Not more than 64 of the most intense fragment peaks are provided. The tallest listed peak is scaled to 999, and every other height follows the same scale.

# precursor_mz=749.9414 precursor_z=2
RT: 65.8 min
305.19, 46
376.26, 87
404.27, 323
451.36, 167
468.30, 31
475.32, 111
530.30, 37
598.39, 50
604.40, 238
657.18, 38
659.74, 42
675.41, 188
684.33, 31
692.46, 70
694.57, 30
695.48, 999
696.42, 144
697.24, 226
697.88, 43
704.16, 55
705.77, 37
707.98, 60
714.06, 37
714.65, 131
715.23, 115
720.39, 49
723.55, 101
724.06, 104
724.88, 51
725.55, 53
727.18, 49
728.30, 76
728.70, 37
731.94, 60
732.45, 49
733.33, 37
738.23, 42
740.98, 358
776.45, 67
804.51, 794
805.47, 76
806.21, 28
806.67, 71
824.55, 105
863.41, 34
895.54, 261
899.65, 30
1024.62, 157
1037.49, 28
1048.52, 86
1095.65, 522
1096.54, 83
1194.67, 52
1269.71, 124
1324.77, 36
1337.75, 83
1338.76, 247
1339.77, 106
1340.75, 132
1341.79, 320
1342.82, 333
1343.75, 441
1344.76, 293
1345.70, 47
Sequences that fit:
- (tmtpro)-VAEAEPFK(tmtpro) [0.99]
Modified residues: a TMTpro tag on the N-terminus and a TMTpro tag on K8 | Molecular formula: C57[13C]14H113N11[15N]4O19 | Intensity explained: 54% | Bonds covered: 7 of 7 | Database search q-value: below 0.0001 | Precursor neutral mass: 1497.868 Da | Residues whose order the peaks leave open: none
Ions assigned: 451.36 -> y1, 598.39 -> y2, 695.48 -> y3, 824.55 -> y4, 895.54 -> y5, 1024.62 -> y6, 1095.65 -> y7, 404.27 -> b1, 475.32 -> b2, 604.40 -> b3, 675.41 -> b4, 804.51 -> b5, 1048.52 -> b7, 376.26 -> a1, 776.45 -> a5, 740.98 -> prec-H2O^2, 696.42 -> y3 isotope, 805.47 -> b5 isotope, 1096.54 -> y7 isotope

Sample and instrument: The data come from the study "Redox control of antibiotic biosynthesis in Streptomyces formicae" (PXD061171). The biological material was derived from Streptomyces formicae. Sample details: material: whole-cell biomass; medium: SFM agar; time: 5 days growth. Digestion enzyme: trypsin. MS2 spectra: CID, acquired on Orbitrap Eclipse. MS2 resolution: low (0.5 m/z tolerance).